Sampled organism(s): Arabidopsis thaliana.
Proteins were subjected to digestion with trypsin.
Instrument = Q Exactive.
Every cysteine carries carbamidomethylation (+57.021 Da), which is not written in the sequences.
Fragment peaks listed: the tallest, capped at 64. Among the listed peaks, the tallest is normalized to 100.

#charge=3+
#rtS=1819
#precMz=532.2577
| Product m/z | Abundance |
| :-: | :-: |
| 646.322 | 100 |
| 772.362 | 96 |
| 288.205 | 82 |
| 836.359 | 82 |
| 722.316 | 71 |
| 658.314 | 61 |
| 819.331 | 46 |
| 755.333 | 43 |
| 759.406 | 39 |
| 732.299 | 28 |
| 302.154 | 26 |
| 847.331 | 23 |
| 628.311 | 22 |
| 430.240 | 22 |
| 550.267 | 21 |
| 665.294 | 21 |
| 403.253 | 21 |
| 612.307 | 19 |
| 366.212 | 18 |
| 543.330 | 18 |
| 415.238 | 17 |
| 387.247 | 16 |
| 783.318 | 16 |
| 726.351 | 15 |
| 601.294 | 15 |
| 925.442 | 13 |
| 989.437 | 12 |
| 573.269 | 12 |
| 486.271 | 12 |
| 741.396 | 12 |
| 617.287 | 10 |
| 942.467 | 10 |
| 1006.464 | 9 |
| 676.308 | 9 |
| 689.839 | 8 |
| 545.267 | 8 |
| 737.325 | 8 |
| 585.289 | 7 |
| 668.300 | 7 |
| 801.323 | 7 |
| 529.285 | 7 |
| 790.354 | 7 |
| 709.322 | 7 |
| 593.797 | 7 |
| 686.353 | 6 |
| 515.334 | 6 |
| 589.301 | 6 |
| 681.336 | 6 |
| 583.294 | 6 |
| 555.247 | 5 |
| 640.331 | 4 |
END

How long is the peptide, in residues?
It contains 14 residues.

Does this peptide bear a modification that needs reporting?
Yes. To be listed: formylation on S10 and oxidation on M11.

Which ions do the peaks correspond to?
288.205 y2+; 415.238 internal PFGI; 486.271 y4-CH4SO+; 550.267 y4+; 589.301 b5+; 601.294 y5-CH4SO+; 617.287 y11-NH3++; 628.311 b6-H2O+; 646.322 b6+; 658.314 y6-CH4SO+; 665.294 y5+; 681.336 y12-NH3++; 689.839 y12++; 722.316 y6+; 741.396 b7-H2O+; 759.406 b7+; 772.362 y7-CH4SO+; 819.331 y7-NH3+; 836.359 y7+; 942.467 y9-CH4SO+; 989.437 y9-NH3+; 1006.464 y9+

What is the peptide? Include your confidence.
TDKPFGINGS(fo)M(ox)DLR (0.90)

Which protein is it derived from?
Photosystem II 10 kDa polypeptide, chloroplastic (PSBR, P27202), residues 49 to 62 (other genes whose proteins hold it: 1).

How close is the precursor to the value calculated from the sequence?
Since the calculated m/z is 532.2558, the error works out to +3.5 ppm.